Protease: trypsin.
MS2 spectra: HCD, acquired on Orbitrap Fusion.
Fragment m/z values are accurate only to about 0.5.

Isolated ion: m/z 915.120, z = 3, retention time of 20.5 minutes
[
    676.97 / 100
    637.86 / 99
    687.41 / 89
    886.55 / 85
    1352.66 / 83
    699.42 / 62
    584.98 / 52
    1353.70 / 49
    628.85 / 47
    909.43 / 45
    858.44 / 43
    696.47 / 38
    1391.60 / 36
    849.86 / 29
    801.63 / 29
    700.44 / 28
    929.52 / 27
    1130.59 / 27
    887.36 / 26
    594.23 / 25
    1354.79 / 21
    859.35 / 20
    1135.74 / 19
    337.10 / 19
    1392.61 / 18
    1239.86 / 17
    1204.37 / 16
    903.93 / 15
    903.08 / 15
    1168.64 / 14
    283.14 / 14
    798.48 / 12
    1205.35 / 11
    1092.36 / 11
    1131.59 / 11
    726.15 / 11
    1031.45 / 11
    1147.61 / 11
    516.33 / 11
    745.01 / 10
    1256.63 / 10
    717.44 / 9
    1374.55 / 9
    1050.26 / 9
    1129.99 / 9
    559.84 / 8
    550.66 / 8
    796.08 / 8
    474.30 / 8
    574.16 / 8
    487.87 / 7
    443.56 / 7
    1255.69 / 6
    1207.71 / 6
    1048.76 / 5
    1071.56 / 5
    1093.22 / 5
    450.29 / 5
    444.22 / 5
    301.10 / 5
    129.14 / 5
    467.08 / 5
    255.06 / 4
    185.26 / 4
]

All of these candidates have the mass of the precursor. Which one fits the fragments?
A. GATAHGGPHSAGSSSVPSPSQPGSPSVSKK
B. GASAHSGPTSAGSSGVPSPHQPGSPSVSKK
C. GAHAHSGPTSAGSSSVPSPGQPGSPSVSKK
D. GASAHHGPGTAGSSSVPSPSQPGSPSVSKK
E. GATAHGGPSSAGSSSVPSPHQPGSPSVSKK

(C)
Matched b and y fragment ions: 6 for A, 5 for B, 27 for C, 6 for D and 6 for E.

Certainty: high
Labelled peaks:
337.10 → b4
474.30 → b5
487.87 → b11^2
516.33 → b12^2
559.84 → b13^2
584.98 → y12^2
637.86 → b15-18^2
676.97 → y14^2 or y22^3
696.47 → b16^2
717.44 → y15-18^2
745.01 → b17^2
798.48 → b9-18
886.55 → y9
887.36 → y9 isotope
909.43 → precursor-18^3
929.52 → b21^2
1031.45 → b12
1050.26 → b24^2
1071.56 → y11
1092.36 → y24^2
1135.74 → y25^2
1168.64 → y12
1204.37 → y26^2
1239.86 → y27^2
1255.69 → y13
1352.66 → y14
1353.70 → y14 isotope
1391.60 → b16
1392.61 → b16 isotope